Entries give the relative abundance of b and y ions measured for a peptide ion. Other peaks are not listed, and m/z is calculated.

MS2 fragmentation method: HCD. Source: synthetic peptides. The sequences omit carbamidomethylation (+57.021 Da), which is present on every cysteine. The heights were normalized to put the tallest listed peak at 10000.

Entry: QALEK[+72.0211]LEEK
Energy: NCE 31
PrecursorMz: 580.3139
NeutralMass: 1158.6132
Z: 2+
      Peak         mz  Rel. Int. Annotation
===========================================
         1   147.1128       4133         y1
         2   200.1030       1689         b2
         3   276.1554       2947         y2
         4   313.1870        559         b3
         5   321.6765        215       b5++
         6   405.1980       2047         y3
         7   424.2240       1381       y6++
         8   442.2296        508         b4
         9   480.7661        697       y7++
        10   507.2611        134       b8++
        11   516.2846         86       y8++
        12   518.2820       2705         y4
        13   718.3981       7158         y5
        14   755.4298        228         b6
        15   847.4407      10000         y6
        16   960.5248       2976         y7
        17  1013.5150         36         b8
        18  1031.5619       1599         y8
$$$$

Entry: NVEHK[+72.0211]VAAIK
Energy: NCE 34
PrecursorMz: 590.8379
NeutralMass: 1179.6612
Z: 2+
      Peak         mz  Rel. Int. Annotation
===========================================
         1   147.1128      10000         y1
         2   214.1186       4141         b2
         3   260.1969       3547         y2
         4   331.2340       1536         y3
         5   343.1612       1390         b3
         6   390.2060        695       b6++
         7   402.2711       2157         y4
         8   419.7609       2788       y7++
         9   425.7245        615       b7++
        10   461.2431        400       b8++
        11   480.2201       1899         b4
        12   484.2822       2522       y8++
        13   501.3395       2717         y5
        14   533.8164       1454       y9++
        15   680.3362       2976         b5
        16   701.4556       4167         y6
        17   779.4046       3137         b6
        18   838.5145       4678         y7
        19   850.4418       4265         b7
        20   921.4789       6987         b8
        21   967.5571       7471         y8
        22  1034.5629       1068         b9
$$$$

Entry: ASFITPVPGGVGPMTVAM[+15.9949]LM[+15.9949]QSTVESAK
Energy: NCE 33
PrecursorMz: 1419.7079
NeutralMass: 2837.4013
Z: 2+
      Peak         mz  Rel. Int. Annotation
===========================================
         1   147.1128       2025         y1
         2   218.1499       3418         y2
         3   306.1448       7651         b3
         4   419.2289       3059         b4
         5   520.2766       6582         b5
         6   716.3978       3088         b7
         7   721.3727       2715         y7
         8  1062.0127      10000      y21++
         9  1109.5507       3623        y10
        10  1327.6232       2488        y12
$$$$

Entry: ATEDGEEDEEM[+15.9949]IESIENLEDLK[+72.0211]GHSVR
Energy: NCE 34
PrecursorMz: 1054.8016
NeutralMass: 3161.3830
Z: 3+
      Peak         mz  Rel. Int. Annotation
===========================================
         1   173.0921       3633         b2
         2   175.1190       3975         y1
         3   274.1874       1152         y2
         4   302.1347        388         b3
         5   361.2194       4441         y3
         6   378.2116        419       y6++
         7   417.1616        762         b4
         8   474.1831        536         b5
         9   492.2671        792       y8++
        10   498.2783       2607         y4
        11   555.2997      10000         y5
        12   556.7884        453       y9++
        13   603.2256        542         b6
        14   670.3519        546      y11++
        15   732.2682        573         b7
        16   734.8732        700      y12++
        17   755.4158       5088         y6
        18   791.4152        349      y13++
        19   834.9312        510      y14++
        20   868.4999       6807         y7
        21   955.9945        450      y16++
        22   983.5269       5229         y8
        23  1105.3804        677        b10
        24  1112.5695       6802         y9
        25  1225.6536       3674        y10
        26  1252.4158        511        b11
        27  1280.5896        422      y21++
        28  1339.6964       4399        y11
        29  1468.7390       5703        y12
        30  1581.8231       1193        y13
        31  1668.8551       3171        y14
        32  1797.8977       2198        y15
$$$$

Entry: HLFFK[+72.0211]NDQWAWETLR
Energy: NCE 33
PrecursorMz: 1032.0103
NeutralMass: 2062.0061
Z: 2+
      Peak         mz  Rel. Int. Annotation
===========================================
         1   175.1190       6240         y1
         2   251.1503      10000         b2
         3   288.2030       1355         y2
         4   389.2507       1536         y3
         5   398.2187       1349         b3
         6   518.2933       1697         y4
         7   775.4097       1572         y6
         8   963.4809       1912      y14++
         9  1089.5476       3008         y8
        10  1518.7335       2539        y11
        11  1665.8020       2366        y12
        12  1812.8704       3071        y13
$$$$

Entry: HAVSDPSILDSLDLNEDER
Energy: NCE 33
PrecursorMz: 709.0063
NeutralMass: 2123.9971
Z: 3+
      Peak         mz  Rel. Int. Annotation
===========================================
         1   175.1190       2136         y1
         2   209.1033       1825         b2
         3   304.1616       4536         y2
         4   308.1717       1274         b3
         5   347.6614        237       b7++
         6   395.2037       2462         b4
         7   404.2034        573       b8++
         8   419.1885        952         y3
         9   460.7455        847       b9++
        10   510.2307       5405         b5
        11   548.2311       1033         y4
        12   561.7749        217      b11++
        13   662.2740       3845         y5
        14   694.3155       6270         b7
        15   775.3581       4407         y6
        16   789.3939       2268      b15++
        17   807.3995       6274         b8
        18   808.3941       2225      y14++
        19   890.3850      10000         y7
        20   920.4836       1149         b9
        21  1003.4691       2581         y8
        22  1035.5105        796        b10
        23  1090.5011       3716         y9
        24  1122.5426        855        b11
        25  1205.5281       4963        y10
        26  1318.6121       1954        y11
        27  1350.6536        442        b13
$$$$

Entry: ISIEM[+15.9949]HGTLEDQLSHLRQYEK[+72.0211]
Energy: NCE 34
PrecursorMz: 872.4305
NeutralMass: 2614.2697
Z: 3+
      Peak         mz  Rel. Int. Annotation
===========================================
         1   110.0706       1052       y1++
         2   201.1234       6611         b2
         3   795.3995       5215         y5
         4   865.9390       1620      y13++
         5   908.4836       3433         y6
         6   944.9736       2578      y15++
         7  1045.5425       4106         y7
         8  1132.5746      10000         y8
         9  1245.6586       2864         y9
        10  1373.7172       3069        y10
        11  1488.7441       3462        y11
        12  1617.7867       2455        y12
$$$$

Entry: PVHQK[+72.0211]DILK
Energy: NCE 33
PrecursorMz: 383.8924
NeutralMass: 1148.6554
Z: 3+
      Peak         mz  Rel. Int. Annotation
===========================================
         1   147.1128      10000         y1
         2   167.5973        707       b3++
         3   187.1441        834       y3++
         4   197.1284       1558         b2
         5   260.1969       3022         y2
         6   331.6847       1649       b5++
         7   334.1874       2920         b3
         8   373.2809       1875         y3
         9   389.1981       8071       b6++
        10   462.2459       2006         b4
        11   477.2744       1976       y7++
        12   488.3079        944         y4
        13   662.3621        907         b5
        14   688.4240       1326         y5
        15   777.3890       7363         b6
        16   816.4825        937         y6
$$$$

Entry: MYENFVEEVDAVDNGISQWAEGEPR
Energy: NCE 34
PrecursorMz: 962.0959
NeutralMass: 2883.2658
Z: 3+
      Peak         mz  Rel. Int. Annotation
===========================================
         1   175.1190       3860         y1
         2   272.1717      10000         y2
         3   295.1111        573         b2
         4   424.1537        707         b3
         5   458.2358       7539         y4
         6   587.2784       2260         y5
         7   658.3155       3330         y6
         8   685.2650       1089         b5
         9   844.3948       3020         y7
        10   972.4534       1172         y8
        11  1059.4854       6440         y9
        12  1229.5909       1096        y11
        13  1343.6339        480        y12
        14  1458.6608        883        y13
$$$$

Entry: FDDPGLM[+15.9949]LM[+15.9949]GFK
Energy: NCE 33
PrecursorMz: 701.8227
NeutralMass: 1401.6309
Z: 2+
      Peak         mz  Rel. Int. Annotation
===========================================
         1   147.1128       1680         y1
         2   263.1026       4287         b2
         3   294.1812        624         y2
         4   351.2027       2405         y3
         5   378.1296       3835         b3
         6   436.2245        903       y7++
         7   475.1823        152         b4
         8   498.2381       1409         y4
         9   513.2615      10000       y9++
        10   532.2038        384         b5
        11   570.7750        426      y10++
        12   611.3221       2332         y5
        13   645.2878        285         b6
        14   758.3575       2954         y6
        15   792.3232        246         b7
        16   871.4416       1197         y7
        17   905.4073        334         b8
        18   928.4631       3596         y8
        19  1025.5159       4641         y9
        20  1140.5427        697        y10
        21  1255.5697        560        y11
$$$$

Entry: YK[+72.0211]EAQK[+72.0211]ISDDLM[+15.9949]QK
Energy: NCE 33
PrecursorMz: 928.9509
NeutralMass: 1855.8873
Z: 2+
      Peak         mz  Rel. Int. Annotation
===========================================
         1   147.1128       1954         y1
         2   275.1714       1903         y2
         3   364.1867      10000         b2
         4   422.2068       3655         y3
         5   493.2293       6934         b3
         6   535.2908       1615         y4
         7   564.2664       2281         b4
         8   650.3178       2073         y5
         9   852.3768       6025         y7
        10   965.4608       4734         y8
        11  1165.5769       2639         y9
        12  1493.7152       2159        y12
$$$$

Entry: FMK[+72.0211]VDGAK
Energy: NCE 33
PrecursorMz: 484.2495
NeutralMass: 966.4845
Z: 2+
      Peak         mz  Rel. Int. Annotation
===========================================
         1   147.1128       2438         y1
         2   218.1499        378         y2
         3   275.1714       3818         y3
         4   279.1162        519         b2
         5   345.1951        499       y6++
         6   390.1983       3223         y4
         7   410.7153        933       y7++
         8   479.2323       1273         b3
         9   489.2667       3823         y5
        10   689.3828      10000         y6
        11   820.4233       3901         y7
$$$$